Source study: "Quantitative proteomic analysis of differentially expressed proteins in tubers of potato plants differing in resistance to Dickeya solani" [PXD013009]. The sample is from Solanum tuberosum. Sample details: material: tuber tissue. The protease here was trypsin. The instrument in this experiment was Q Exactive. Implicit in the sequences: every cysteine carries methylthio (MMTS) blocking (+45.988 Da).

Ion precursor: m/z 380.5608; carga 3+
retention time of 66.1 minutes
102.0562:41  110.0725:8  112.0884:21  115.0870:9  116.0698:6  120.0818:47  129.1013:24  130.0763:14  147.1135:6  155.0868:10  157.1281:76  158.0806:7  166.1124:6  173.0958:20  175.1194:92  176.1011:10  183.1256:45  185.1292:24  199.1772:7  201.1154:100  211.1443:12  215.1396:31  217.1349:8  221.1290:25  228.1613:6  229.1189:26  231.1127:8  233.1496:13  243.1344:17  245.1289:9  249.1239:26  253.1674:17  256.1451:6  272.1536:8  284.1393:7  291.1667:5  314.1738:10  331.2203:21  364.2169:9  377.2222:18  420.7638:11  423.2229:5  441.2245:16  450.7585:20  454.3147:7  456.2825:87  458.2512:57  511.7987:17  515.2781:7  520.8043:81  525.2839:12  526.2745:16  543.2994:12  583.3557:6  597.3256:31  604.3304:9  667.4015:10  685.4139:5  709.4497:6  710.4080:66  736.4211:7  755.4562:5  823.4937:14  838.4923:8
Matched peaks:
175.1194  y(1) +R
458.2512  y(3) +PW
420.7638  y(6)^2 +ILR
456.2825  y(7)^2 +A
520.8043  y(8)^2 +E
229.1189  b(2) +VE
441.2245  y(3)-NH3
597.3256  y(4)-NH3
710.4080  y(5)-NH3
823.4937  y(6)-NH3
511.7987  y(8)-H2O^2
314.1738  internal EAI
454.3147  internal AILR
102.0562  imm(E)
112.0884  imm(R-NH3)
Candidate: VEAILRPWR (prob. 99%)
Precursor error: -0.5 ppm; Intensity explained: 42%; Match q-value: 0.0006; Measured neutral mass: 1138.661 Da